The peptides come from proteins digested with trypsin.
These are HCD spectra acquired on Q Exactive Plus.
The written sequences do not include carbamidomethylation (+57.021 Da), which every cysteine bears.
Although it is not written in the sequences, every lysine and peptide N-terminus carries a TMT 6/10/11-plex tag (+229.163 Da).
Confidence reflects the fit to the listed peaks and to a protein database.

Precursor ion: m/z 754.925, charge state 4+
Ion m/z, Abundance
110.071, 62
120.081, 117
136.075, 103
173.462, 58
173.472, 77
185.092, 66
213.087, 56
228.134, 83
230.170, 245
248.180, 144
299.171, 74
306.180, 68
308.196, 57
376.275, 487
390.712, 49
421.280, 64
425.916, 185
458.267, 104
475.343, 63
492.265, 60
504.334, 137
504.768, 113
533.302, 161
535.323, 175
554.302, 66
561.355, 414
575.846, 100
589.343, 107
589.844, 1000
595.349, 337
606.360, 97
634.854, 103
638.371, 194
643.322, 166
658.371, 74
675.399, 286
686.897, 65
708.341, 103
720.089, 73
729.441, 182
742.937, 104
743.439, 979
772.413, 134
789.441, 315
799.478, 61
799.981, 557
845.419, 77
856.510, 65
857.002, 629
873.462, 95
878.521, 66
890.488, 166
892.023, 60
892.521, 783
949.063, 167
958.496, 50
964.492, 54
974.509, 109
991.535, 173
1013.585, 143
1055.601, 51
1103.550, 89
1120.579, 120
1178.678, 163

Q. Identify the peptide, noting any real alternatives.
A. FDTDKLPPILNALETTNNGQK [99%]

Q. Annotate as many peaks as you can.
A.
  376.275 y1
  504.334 y2
  561.355 y3
  675.399 y4
  789.441 y5
  890.488 y6
  991.535 y7
  1120.579 y8
  492.265 b2
  708.341 b4
  533.302 b5++
  1178.678 b6
  589.844 b6++
  638.371 b7++
  686.897 b8++
  743.439 b9++
  799.981 b10++
  857.002 b11++
  892.521 b12++
  949.063 b13++
  1013.585 b14++
  658.371 y4-NH3
  772.413 y5-NH3
  873.462 y6-NH3
  974.509 y7-NH3
  1103.550 y8-NH3
  1055.601 b15-NH3++
  228.134 int. LN
  299.171 int. LNA
  308.196 int. LPP
  421.280 int. LPPI
  535.323 int. PPILN
  606.360 int. PPILNA
  120.081 immonium F
  230.170 intact tag

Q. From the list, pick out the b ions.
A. b2, b4, b5, b6, b7, b8, b9, b10, b11, b12, b13 and b14.

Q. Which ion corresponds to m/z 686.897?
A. m/z 686.897, ion b8++, the first 8 residues (FDTDKLPP), charge 2+.

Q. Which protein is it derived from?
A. ATP synthase subunit beta (CTHT_0006240, G0RYC9, Chaetomium thermophilum), residues 67 to 87.

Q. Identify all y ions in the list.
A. y1, y2, y3, y4, y5, y6, y7 and y8.